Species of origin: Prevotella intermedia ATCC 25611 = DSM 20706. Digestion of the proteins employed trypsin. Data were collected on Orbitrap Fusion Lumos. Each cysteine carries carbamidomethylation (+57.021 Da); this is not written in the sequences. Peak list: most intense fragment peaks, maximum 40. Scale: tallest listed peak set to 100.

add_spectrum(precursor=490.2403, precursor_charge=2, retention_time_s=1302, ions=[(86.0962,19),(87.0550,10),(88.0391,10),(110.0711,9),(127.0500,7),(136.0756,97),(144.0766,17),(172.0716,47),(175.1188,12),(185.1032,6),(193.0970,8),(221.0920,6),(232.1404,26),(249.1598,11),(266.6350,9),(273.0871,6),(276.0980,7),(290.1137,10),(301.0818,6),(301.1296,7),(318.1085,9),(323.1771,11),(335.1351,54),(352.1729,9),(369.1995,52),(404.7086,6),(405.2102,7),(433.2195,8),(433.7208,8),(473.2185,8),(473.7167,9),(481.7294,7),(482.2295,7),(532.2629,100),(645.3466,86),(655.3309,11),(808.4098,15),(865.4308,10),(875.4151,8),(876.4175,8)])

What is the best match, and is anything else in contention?
NGYLYHGR (prob. 0.99)

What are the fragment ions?
86.0962 -> imm L/I, 87.0550 -> a1, 110.0711 -> imm H, 136.0756 -> imm Y, 144.0766 -> a2, 172.0716 -> b2, 175.1188 -> y1, 193.0970 -> int(GY-CO), 221.0920 -> int(GY), 232.1404 -> y2, 266.6350 -> y4 2+, 301.1296 -> int(YH), 318.1085 -> b3-NH3, 323.1771 -> y5 2+, 335.1351 -> b3, 352.1729 -> y3-NH3, 369.1995 -> y3, 404.7086 -> y6 2+, 433.2195 -> y7 2+, 433.7208 -> y7 2+ 13C, 481.7294 -> p-NH3 2+, 482.2295 -> p-NH3 2+ 13C, 532.2629 -> y4, 645.3466 -> y5, 808.4098 -> y6, 865.4308 -> y7

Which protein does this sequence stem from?
Large ribosomal subunit protein uL18 (rplR, A0A2D3NDF7), residues 92 to 99.

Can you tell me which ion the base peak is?
The signal at m/z 532.2629 corresponds to y4, namely the last 4 residues (YHGR), charge 1+.

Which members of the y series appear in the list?
y1, y2, y3, y4, y5, y6 and y7.